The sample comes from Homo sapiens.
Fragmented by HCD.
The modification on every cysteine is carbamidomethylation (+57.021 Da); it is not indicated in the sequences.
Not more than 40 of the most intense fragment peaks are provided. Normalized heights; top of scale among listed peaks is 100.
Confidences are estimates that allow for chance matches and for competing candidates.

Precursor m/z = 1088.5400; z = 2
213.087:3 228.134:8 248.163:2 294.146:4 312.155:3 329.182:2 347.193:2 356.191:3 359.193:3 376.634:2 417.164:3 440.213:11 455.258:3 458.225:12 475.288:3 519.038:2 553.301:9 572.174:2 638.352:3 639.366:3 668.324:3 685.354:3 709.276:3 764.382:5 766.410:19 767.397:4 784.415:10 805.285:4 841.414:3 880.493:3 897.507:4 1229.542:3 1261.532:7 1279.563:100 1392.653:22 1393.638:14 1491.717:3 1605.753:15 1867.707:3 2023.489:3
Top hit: ETVQINVIPTSDDSSDVQTK (90%)
Modified residues: none
Monoisotopic mass: 2175.0543 Da
Precursor error: +5.1 ppm
Intensity explained: 78%
Backbone bonds with an ion: 8 of 19
From protein: Cyclic AMP-dependent transcription factor ATF-6 beta (ATF6B, Q99941)
Residues: 145-164
Precursor neutral mass: 2175.065 Da
Stretches of unproven order: E1-Q4, P9-D13, S14-D16, V17-Q18, T19-K20
Annotation: 248.16 [y2], 475.29 [y4], 764.38 [y7], 1279.56 [y12], 1392.65 [y13], 1491.72 [y14], 1605.75 [y15], 458.23 [b4], 685.35 [b6], 784.42 [b7], 897.51 [b8], 359.19 [y3-NH3], 213.09 [b2-H2O], 312.16 [b3-H2O], 440.21 [b4-H2O], 553.30 [b5-H2O], 668.32 [b6-NH3], 766.41 [b7-H2O], 767.40 [b7-NH3], 228.13 [int(VQ)], 329.18 [int(TVQ)], 356.19 [int(QIN)]